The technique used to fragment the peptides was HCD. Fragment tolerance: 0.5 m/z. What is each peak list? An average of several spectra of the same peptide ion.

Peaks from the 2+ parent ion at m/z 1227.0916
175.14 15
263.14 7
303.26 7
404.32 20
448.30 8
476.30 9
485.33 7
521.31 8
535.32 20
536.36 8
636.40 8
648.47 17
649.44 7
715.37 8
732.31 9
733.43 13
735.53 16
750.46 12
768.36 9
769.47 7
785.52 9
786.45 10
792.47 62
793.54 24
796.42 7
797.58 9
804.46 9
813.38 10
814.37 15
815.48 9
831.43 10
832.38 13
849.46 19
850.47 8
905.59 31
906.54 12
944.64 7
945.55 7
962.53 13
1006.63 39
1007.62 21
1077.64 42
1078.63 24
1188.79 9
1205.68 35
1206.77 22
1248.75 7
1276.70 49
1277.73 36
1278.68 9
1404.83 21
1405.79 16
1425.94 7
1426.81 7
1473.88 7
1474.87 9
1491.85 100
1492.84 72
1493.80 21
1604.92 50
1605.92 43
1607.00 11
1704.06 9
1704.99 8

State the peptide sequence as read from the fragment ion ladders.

Precursor at m/z 1227.0916 and 2+, hence neutral mass 2452.169 Da.

y series, C-terminal residue first, counted from water plus a proton (19.018):
y1 175.14: +156.12 = R
y2 303.26: +128.12 = K/Q
y3 404.32: +101.06 = T
y4 535.32: +131.00 = M
y5 648.47: +113.15 = L/I
y6 735.53: +87.06 = S
y7 792.47: +56.94 = G
y8 905.59: +113.12 = L/I
y9 1006.63: +101.04 = T
y10 1077.64: +71.01 = A
y11 1205.68: +128.04 = K/Q
y12 1276.70: +71.02 = A
y13 1404.83: +128.13 = K/Q
y14 1491.85: +87.02 = S
y15 1604.92: +113.07 = L/I
y16 1704.06: +99.14 = V
MH+ exceeds the last y ion by 749.12, corresponding to a stretch of undetermined residues

We read the b series from the N-terminus, starting from a proton (1.007):
b 521.31: +520.30 = a stretch of undetermined residues
b 636.40: +115.09 = D
b 750.46: +114.06 = N
b 849.46: +99.00 = V
b 962.53: +113.07 = L/I
b 1248.75: +286.22 = a stretch of undetermined residues

Putting the steps together: [520.30 Da]DNVLS(K/Q)A(K/Q)ATLGSLMT(K/Q)R. This is not a full sequence. Mass does not tell L from I, so L stands for either.

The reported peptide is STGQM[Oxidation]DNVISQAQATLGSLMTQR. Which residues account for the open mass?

STGQM[Oxidation] weighs 520.195, for the gap of 520.30.
Calculated mass 2452.169 Da; observed 2452.169 Da.

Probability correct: 0.99
Peak identities:
175.14: y1
303.26: y2
404.32: y3
521.31: b5
535.32: y4
536.36: y4 13C
636.40: b6
648.47: y5
649.44: y5 13C
732.31: b7-H2O
733.43: b7-NH3
735.53: y6
750.46: b7
792.47: y7
793.54: y7 13C
831.43: b8-H2O
832.38: b8-NH3
849.46: b8
850.47: b8 13C
905.59: y8
906.54: y8 13C
944.64: b9-H2O
962.53: b9
1006.63: y9
1007.62: y9 13C
1077.64: y10
1078.63: y10 13C
1205.68: y11
1206.77: y11 13C
1248.75: b12
1276.70: y12
1277.73: y12 13C
1404.83: y13
1405.79: y13 13C
1473.88: y14-H2O
1474.87: y14-NH3
1491.85: y14
1492.84: y14 13C
1604.92: y15
1605.92: y15 13C
1704.06: y16
1704.99: y16 13C